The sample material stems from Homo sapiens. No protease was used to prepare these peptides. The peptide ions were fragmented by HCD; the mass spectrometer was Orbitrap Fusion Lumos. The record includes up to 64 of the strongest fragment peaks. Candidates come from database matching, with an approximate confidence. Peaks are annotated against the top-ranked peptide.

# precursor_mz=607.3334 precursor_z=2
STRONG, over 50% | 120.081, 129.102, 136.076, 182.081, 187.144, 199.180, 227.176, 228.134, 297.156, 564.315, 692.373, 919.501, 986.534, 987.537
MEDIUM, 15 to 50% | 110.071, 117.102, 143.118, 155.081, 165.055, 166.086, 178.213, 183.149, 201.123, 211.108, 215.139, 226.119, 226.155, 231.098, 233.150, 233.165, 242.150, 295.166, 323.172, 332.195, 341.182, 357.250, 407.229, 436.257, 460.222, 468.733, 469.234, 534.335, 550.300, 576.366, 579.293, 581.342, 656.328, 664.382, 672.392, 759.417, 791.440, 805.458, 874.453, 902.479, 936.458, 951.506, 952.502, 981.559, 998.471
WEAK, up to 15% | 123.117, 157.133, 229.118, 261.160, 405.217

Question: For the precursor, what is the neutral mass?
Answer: The expression (m/z − 1.00728) × 2 evaluates to 1212.652 Da.

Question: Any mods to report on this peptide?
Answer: No.

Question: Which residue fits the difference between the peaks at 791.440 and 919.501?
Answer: The gap amounts to 128.061; the matching residue is glutamine (Q) at residue mass 128.059.

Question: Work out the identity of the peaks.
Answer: y1 +Y (182.081), y2 +L (295.166), y8 (986.534), b2 +VQ (228.134), b5 +PPQ (550.300), b7 +LQ (791.440), b8 +Q (919.501), b2-NH3 (211.108), b4-NH3 (405.217), b8-NH3 (902.479), internal-QPP (323.172), internal-PPQL (436.257), internal-PPQLQ (564.315), internal-PPQLQQ (692.373), Y immonium (136.076)

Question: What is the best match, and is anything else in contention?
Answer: VQPPQLQQLY, probability 0.99
Probably co-isolated: LLLSDPDKVTI/2 at m/z 607.36, with b2 (227.176), y2 (233.150), y6 (672.392), y8 (874.453), b9 (981.559), y9 (987.537)